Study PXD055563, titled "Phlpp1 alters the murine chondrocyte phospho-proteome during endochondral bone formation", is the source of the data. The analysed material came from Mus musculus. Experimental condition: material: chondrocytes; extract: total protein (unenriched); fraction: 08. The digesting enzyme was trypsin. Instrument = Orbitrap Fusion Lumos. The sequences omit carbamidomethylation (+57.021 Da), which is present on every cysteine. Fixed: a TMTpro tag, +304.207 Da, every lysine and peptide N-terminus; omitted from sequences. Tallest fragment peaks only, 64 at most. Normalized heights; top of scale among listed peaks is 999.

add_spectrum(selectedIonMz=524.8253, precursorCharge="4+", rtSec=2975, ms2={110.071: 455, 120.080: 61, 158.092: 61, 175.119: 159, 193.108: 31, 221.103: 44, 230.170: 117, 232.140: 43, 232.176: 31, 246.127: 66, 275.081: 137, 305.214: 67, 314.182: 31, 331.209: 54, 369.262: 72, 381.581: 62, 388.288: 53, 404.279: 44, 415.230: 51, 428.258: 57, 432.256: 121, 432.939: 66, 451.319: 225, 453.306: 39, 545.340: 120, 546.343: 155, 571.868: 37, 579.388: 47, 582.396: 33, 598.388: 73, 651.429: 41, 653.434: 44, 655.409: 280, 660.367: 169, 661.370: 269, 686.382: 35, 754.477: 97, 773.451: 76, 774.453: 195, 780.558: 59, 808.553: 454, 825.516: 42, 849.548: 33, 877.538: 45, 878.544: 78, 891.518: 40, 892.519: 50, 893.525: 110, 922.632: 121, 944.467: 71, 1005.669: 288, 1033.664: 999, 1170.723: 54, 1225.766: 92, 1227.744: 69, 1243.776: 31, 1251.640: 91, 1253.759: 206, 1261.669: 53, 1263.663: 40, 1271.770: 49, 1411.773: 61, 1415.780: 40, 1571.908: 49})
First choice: KAPQHTAVGFK
Est. probability: 0.99
Lower-ranked matches: none in contention
Modified residues: only the fixed ones | Chemical formula: C78[13C]21H161N19[15N]6O23 | Theoretical neutral mass: 2095.2724 Da | Share of listed intensity explained: 50% | Bonds covered: 10 of 10 | Species: Mus musculus | Precursor neutral mass: 2095.272 Da | Residues the ladder does not order: none
Annotation: 451.319 [y1] | 598.388 [y2] | 655.409 [y3] | 754.477 [y4] | 825.516 [y5] | 369.262 [b1++] | 808.553 [b2] | 453.306 [b3++] | 1033.664 [b4] | 1170.723 [b5] | 1271.770 [b6] | 1253.759 [b6-H2O] | 780.558 [a2] | 1005.669 [a4] | 1243.776 [a6] | 110.071 [imm. H] | 120.080 [imm. F] | 305.214 [tag ion]